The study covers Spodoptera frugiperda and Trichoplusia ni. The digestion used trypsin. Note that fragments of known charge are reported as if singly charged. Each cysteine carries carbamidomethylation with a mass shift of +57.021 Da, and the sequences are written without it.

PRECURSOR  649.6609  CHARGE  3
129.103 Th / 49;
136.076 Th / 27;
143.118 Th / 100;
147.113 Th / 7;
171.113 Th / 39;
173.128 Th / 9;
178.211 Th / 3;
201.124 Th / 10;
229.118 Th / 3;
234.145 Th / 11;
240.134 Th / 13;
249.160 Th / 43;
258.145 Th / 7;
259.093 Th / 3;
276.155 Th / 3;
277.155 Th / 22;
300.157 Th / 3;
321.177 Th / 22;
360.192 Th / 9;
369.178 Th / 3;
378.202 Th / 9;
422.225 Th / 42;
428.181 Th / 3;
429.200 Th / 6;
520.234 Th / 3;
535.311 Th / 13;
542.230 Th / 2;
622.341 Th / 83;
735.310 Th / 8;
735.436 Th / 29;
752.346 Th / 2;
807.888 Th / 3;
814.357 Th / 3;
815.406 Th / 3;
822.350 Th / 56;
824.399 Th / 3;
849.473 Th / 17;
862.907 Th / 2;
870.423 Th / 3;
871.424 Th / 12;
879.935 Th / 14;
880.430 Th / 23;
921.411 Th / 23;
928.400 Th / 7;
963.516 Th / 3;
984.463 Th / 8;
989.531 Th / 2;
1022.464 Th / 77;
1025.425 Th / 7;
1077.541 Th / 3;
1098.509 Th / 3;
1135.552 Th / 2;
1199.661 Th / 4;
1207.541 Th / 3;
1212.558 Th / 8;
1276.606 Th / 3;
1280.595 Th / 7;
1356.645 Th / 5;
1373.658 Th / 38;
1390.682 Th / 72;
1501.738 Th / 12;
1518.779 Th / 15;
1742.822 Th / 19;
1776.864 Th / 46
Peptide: AVEEKPSENNNLSITSSK - 99%
Formula: C80H135N23O33 | Theoretical neutral mass: 1945.9593 Da | Share of listed intensity explained: 66% | Neutral mass: 1945.961 Da | Order not fixed by the main ion series: A1-V2, P6-E8
What each peak is:
y1: 147.11
y2: 234.15
y3: 321.18
y4: 422.23
y5: 535.31
y6: 622.34
y7: 735.44
y8: 849.47
y9: 963.52
y10: 1077.54
y13: 1390.68
y14: 1518.78
y16: 1776.86
b2: 171.11
b3: 300.16
b4: 429.20
b8: 870.42
b9: 984.46
b10: 1098.51
b11: 1212.56
y1-H2O: 129.10
y12-NH3: 1276.61
y13-NH3: 1373.66
y14-NH3: 1501.74
y15-H2O++: 815.41
y16-H2O++: 879.94
y16-NH3++: 880.43
a2: 143.12
internal-LS-CO: 173.13
internal-LS: 201.12
internal-VE: 229.12
internal-EK-H2O: 240.13
internal-EK: 258.15
internal-EE: 259.09
internal-PSEN: 428.18